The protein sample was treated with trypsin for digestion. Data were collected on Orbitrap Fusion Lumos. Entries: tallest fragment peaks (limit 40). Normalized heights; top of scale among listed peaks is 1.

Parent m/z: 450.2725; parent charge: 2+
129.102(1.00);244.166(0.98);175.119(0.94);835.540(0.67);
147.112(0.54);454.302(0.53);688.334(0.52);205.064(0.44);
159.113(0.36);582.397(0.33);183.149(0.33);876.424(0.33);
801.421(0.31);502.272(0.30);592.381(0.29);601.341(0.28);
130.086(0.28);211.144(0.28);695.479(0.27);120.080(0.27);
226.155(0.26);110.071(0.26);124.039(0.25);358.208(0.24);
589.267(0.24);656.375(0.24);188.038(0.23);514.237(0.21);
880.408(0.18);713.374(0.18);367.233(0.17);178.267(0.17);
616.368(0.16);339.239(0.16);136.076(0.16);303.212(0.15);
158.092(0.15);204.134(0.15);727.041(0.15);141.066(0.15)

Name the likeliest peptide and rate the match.
GM[Oxidation]IKPLPK
Conf.: 99%
Close rivals: none close

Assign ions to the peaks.
129.102 [y1-H2O], 130.086 [y1-NH3], 141.066 [b2-CH4SO], 147.112 [y1], 205.064 [b2], 226.155 [y2-H2O], 244.166 [y2], 339.239 [y3-H2O], 454.302 [y4], 582.397 [y5], 592.381 [b6-CH4SO], 656.375 [b6], 695.479 [y6]

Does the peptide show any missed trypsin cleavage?
No.

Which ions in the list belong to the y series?
y1, y2, y4, y5 and y6.